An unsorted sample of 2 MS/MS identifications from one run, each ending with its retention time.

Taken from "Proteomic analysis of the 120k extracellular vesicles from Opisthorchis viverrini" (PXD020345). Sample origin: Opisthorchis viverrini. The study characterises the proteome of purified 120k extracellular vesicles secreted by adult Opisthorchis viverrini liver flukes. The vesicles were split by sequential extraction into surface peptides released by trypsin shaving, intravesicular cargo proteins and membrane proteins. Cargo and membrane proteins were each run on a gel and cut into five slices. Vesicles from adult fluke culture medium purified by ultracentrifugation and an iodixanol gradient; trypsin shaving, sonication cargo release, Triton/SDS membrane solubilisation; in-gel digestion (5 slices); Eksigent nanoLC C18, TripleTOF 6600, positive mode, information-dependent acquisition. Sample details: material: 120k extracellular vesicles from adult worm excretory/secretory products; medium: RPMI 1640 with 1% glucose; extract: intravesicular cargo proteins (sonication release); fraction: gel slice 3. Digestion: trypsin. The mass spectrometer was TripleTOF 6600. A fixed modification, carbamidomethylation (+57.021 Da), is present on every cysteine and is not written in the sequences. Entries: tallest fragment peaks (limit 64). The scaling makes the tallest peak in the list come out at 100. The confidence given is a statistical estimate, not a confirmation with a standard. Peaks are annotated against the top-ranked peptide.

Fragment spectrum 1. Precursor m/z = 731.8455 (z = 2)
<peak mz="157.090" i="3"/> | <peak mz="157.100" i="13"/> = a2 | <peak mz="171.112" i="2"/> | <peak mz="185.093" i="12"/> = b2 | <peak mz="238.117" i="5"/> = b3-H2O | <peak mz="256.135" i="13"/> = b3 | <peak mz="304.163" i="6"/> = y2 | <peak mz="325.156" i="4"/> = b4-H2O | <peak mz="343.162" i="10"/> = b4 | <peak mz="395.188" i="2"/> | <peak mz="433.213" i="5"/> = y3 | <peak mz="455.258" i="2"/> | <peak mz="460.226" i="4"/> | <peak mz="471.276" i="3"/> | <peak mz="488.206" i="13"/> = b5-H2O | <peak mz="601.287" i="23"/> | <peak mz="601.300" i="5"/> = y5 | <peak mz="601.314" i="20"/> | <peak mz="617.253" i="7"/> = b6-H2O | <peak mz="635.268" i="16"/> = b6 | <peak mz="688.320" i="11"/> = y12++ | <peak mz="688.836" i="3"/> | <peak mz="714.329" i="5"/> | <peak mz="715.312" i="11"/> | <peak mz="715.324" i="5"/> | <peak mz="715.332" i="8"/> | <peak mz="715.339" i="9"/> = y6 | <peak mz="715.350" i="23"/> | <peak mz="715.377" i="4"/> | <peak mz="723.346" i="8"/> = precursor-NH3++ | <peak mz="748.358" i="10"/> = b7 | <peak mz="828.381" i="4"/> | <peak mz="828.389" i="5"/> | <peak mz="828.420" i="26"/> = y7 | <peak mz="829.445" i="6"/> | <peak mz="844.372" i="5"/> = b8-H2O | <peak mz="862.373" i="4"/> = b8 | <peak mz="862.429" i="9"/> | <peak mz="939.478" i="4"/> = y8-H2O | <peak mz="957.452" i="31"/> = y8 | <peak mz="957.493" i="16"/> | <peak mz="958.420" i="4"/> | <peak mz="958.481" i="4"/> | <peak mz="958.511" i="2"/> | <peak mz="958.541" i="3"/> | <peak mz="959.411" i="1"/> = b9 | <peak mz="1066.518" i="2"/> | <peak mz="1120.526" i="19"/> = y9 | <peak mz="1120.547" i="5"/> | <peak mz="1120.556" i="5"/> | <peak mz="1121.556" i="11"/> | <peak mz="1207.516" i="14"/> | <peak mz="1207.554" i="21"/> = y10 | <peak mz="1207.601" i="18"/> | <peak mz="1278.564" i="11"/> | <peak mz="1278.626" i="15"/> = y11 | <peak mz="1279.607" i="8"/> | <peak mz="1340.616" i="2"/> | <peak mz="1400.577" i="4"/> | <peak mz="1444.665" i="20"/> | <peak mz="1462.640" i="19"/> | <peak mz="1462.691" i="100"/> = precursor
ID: SPASYELNPAEER
How sure: 99%
Elution time: 19.6 minutes

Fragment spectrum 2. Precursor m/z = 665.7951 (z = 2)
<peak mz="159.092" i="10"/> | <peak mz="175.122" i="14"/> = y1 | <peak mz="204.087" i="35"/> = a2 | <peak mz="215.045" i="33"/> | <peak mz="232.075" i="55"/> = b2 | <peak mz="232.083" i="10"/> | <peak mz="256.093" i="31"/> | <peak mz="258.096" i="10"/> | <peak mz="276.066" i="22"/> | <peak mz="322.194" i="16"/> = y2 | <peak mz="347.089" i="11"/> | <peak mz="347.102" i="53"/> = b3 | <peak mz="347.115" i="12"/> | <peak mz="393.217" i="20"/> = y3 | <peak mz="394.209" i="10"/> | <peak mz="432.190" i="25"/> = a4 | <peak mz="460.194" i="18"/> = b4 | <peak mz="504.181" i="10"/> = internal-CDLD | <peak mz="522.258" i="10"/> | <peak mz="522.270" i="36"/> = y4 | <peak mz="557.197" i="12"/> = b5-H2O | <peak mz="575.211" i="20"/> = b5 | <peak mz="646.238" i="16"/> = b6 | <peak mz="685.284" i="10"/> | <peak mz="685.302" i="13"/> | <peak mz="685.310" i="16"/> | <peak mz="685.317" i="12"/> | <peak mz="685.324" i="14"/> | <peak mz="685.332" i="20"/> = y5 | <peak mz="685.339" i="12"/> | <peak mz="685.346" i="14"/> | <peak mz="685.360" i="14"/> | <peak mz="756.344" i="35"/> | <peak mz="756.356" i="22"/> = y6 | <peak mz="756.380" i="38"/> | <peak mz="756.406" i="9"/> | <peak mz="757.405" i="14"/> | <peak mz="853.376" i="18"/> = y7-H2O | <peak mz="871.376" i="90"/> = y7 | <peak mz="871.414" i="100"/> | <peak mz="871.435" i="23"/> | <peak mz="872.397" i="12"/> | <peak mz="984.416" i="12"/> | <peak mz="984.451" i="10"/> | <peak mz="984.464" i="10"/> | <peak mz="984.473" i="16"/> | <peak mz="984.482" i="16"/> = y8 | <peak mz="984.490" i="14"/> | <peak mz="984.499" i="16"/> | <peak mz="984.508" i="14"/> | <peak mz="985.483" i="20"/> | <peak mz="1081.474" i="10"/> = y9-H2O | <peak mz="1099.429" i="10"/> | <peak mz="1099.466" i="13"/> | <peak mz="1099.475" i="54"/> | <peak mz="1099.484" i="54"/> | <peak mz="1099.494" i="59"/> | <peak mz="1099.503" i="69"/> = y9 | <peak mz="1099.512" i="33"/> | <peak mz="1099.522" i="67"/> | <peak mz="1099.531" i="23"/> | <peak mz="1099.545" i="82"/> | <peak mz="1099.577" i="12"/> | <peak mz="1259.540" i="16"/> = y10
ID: ACDLDAYEAFR
How sure: 99%
Elution time: 25.4 minutes